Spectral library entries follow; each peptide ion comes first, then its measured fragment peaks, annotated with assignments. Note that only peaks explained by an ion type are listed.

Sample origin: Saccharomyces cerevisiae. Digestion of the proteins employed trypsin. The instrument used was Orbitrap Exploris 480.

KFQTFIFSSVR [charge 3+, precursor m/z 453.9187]
(120.081,1000) (imm. F)
(175.120,126) (y1)
(276.136,43) (internal FQ)
(276.171,46) (b2)
(361.219,102) (y3)
(377.180,70) (internal FQT)
(404.230,58) (b3)
(431.228,45) (y4-NH3)
(448.252,470) (y4)
(505.277,140) (b4)
(577.304,77) (y5-H2O)
(595.321,695) (y5)
(634.339,96) (b5-H2O)
(652.346,260) (b5)
(708.407,156) (y6)
(765.429,93) (b6)
Assignment confidence: 99%